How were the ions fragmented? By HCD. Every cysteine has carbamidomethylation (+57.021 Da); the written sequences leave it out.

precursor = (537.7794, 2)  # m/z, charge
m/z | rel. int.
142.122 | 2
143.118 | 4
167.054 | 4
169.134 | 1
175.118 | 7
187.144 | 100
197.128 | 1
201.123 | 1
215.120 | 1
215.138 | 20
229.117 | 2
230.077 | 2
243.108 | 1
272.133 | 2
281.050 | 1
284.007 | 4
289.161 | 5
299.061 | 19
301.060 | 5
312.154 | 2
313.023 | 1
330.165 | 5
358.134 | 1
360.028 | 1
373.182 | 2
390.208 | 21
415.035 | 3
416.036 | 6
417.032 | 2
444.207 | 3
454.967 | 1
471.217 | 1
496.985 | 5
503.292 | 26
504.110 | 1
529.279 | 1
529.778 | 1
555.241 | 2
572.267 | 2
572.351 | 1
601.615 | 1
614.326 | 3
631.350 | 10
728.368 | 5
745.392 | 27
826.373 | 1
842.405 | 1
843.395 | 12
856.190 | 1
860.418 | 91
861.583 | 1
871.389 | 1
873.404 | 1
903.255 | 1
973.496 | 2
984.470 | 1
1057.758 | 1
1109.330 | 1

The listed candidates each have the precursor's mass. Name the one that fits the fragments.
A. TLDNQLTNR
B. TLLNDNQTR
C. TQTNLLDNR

Choose A, TLDNQLTNR.

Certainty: 0.99
Ions assigned: y1 = 175.12; y2 = 289.16; y3 = 390.21; y4 = 503.29; y5 = 631.35; y6 = 745.39; y7 = 860.42; y8 = 973.50; b2 = 215.14; b3 = 330.17; b4 = 444.21; b5 = 572.27; y2-NH3 = 272.13; y3-NH3 = 373.18; y5-NH3 = 614.33; y6-NH3 = 728.37; y7-H2O = 842.41; y7-NH3 = 843.40; b2-H2O = 197.13; b3-H2O = 312.15; b5-NH3 = 555.24; a2 = 187.14; internal LD-CO = 201.12; internal LD = 229.12; internal DN = 230.08; internal NQ = 243.11; internal DNQ = 358.13; internal LDNQ = 471.22